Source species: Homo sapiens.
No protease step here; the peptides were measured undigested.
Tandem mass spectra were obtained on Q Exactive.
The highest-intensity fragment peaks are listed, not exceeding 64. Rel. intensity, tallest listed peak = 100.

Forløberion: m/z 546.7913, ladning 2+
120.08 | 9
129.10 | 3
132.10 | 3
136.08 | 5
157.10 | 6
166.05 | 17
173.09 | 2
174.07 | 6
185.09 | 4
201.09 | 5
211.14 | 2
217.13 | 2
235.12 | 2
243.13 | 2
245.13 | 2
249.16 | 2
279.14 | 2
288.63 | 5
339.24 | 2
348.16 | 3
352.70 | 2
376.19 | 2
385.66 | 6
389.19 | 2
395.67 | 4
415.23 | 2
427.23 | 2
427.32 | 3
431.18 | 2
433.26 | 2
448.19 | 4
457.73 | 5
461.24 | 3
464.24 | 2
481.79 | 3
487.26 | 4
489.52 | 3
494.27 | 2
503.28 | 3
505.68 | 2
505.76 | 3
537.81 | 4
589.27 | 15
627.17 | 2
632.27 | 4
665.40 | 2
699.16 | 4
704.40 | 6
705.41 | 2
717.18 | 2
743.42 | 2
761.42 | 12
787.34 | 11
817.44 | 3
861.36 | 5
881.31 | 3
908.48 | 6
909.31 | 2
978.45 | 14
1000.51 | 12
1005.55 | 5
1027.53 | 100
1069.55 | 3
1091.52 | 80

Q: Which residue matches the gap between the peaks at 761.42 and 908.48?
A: The interval measures 147.06 and matches phenylalanine (F), residue mass 147.07.

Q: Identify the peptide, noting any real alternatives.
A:
1) SPFGPLKVTM[Oxidation] (99%)

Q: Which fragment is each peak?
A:
120.08 immonium F
157.10 a2
166.05 y1
185.09 b2
348.16 y3-18
352.70 y6(2+)
389.19 b4
494.27 y4
503.28 y9(2+)
704.40 y6
743.42 y7-18
761.42 y7
908.48 y8
1005.55 y9